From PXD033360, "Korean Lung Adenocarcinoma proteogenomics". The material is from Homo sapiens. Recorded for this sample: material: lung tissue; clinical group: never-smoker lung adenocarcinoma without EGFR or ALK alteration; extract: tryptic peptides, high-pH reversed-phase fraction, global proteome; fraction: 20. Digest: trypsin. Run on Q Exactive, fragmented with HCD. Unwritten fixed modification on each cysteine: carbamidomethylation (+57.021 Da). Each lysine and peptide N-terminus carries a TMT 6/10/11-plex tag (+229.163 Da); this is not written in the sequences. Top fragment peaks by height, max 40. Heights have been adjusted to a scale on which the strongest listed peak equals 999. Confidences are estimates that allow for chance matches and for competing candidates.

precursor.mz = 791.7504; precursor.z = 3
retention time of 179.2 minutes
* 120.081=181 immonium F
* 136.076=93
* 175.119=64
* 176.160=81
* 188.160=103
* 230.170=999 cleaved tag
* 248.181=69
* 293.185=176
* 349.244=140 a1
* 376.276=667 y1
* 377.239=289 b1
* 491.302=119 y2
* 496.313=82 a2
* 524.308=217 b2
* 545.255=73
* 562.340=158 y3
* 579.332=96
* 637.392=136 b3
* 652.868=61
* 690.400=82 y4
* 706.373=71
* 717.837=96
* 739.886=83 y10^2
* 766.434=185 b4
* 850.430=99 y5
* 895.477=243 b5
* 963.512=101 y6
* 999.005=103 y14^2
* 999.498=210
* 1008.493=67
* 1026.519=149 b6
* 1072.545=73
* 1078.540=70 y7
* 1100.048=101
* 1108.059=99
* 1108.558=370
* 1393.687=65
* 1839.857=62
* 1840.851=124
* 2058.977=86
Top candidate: FFIEEMIRDLCQADK
P(correct): 99%
Lower-ranked matches: none found
Modifications: only the fixed ones; Theoretical neutral mass: 2372.2274 Da; Precursor error: +0.8 ppm; Share of listed intensity explained: 65%; From protein: UDP-glucose 4-epimerase (GALE, Q14376); Protein positions: 162-176; Species: Homo sapiens